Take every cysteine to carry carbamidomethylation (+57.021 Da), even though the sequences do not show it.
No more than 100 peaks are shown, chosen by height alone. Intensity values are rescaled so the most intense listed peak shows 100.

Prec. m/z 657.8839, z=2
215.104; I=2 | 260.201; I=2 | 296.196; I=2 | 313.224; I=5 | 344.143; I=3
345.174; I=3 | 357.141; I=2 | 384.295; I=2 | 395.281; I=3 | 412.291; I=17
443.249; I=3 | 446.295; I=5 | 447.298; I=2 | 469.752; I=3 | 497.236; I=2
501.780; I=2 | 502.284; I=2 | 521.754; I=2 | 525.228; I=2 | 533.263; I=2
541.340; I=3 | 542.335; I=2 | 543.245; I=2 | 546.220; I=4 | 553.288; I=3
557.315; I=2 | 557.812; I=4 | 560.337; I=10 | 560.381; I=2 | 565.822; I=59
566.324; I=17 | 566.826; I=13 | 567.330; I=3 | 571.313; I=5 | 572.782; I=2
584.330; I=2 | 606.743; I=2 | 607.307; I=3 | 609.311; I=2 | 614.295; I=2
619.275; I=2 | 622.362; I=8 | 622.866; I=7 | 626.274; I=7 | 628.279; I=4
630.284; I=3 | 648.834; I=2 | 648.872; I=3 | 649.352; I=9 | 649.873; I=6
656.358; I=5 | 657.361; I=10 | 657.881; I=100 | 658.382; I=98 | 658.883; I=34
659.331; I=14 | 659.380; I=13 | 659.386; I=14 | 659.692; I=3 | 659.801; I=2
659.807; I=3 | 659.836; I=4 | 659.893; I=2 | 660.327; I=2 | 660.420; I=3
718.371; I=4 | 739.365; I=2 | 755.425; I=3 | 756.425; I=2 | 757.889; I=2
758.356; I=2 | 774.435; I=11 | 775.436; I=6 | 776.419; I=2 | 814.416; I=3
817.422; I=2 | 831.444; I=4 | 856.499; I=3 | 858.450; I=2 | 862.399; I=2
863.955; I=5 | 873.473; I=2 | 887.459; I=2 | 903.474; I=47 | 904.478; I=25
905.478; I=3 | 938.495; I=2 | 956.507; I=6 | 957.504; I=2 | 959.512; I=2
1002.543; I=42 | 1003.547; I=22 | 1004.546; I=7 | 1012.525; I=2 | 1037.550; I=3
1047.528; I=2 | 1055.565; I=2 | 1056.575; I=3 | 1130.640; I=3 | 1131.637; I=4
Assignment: ALKVEDVNSVLK
Estimated probability: 0.99
Modified residues: none
Elemental formula: C58H103N15O19
Theoretical neutral mass: 1313.7555 Da
Precursor error: -1.7 ppm
Intensity explained: 78%
Bond coverage: 9 of 11
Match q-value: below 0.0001
Residues whose order the peaks leave open: D6-V7, L11-K12
Annotated peaks: 215.104 (int DV), 260.201 (y2), 296.196 (b3-NH3), 313.224 (b3), 344.143 (int VED), 384.295 (a4), 412.291 (b4), 446.295 (y4), 447.298 (y4+i), 469.752 (b9-H2O^2), 501.780 (y9^2), 502.284 (y9^2+i), 541.340 (b5), 542.335 (y5-H2O), 557.315 (y10-NH3^2), 560.337 (y5), 565.822 (y10^2), 566.324 (y10^2+i), 566.826 (y10^2+2i), 567.330 (y10^2+3i), 622.362 (y11^2), 622.866 (y11^2+i), 648.872 (prec-H2O^2), 657.881 (prec^2), 658.382 (prec^2+i), 658.883 (prec^2+2i), 659.380 (prec^2+3i), 659.386 (prec^2+3i), 755.425 (b7), 756.425 (b7+i), 774.435 (y7), 775.436 (y7+i), 903.474 (y8), 904.478 (y8+i), 905.478 (y8+2i), 938.495 (b9-H2O), 956.507 (b9), 957.504 (b9+i), 1002.543 (y9), 1003.547 (y9+i), 1004.546 (y9+2i), 1037.550 (b10-H2O), 1055.565 (b10), 1056.575 (b10+i), 1130.640 (y10), 1131.637 (y10+i)

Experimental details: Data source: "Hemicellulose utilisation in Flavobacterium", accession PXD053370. This sample is of Flavobacterium sp. F52 origin. Sample conditions: strain: DSM2064 (UW101); material: whole cells; medium: minimal A medium with xyloglucan. Proteolytic enzyme: trypsin. MS instrument: Orbitrap Fusion.